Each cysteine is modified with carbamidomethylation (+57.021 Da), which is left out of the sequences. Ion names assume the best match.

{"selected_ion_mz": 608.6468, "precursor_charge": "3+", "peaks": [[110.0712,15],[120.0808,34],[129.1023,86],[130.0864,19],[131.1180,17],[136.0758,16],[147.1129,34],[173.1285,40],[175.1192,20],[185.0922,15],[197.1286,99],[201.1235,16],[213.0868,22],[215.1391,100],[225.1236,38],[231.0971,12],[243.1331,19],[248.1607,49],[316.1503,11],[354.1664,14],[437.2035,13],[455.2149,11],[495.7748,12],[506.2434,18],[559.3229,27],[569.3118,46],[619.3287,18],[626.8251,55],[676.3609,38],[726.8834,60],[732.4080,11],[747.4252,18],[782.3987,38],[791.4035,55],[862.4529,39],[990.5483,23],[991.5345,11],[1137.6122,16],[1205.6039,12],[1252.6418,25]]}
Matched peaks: 120.0808 -> Imm-F, 129.1023 -> y1-H2O, 130.0864 -> y1-NH3, 147.1129 -> y1, 173.1285 -> int(TV-CO), 201.1235 -> int(TV), 213.0868 -> int(ET-H2O), 215.1391 -> a2, 225.1236 -> b2-H2O, 231.0971 -> int(ET), 243.1331 -> b2, 248.1607 -> y2, 316.1503 -> int(TVD), 354.1664 -> b3-H2O, 455.2149 -> b4-H2O, 495.7748 -> y8 2+, 506.2434 -> y4, 569.3118 -> y9 2+, 619.3287 -> y5, 626.8251 -> y10 2+, 676.3609 -> y11 2+, 726.8834 -> y12 2+, 747.4252 -> y6, 782.3987 -> y13-H2O 2+, 791.4035 -> y13 2+, 862.4529 -> y7, 990.5483 -> y8, 1137.6122 -> y9, 1205.6039 -> b10, 1252.6418 -> y10
Peptide matches:
1. ELETVDFKDKLEETK | near certain, 99%
Elemental formula: C80H130N18O30 | Precursor mass error: -0.8 ppm | Intensity explained: 80% | Source protein: Serpin B5 (SERPINB5, P36952) | Protein positions: 115-129 | Measured neutral mass: 1822.919 Da

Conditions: This one is from Homo sapiens. Conditions of this sample: material: integrin adhesion complexes from keratinocytes; time: 72 h culture; extract: DTBP-crosslinked integrin adhesion complex isolation, in-gel trypsin digestion. The digestion used trypsin. What were the spectra measured on? Q Exactive HF.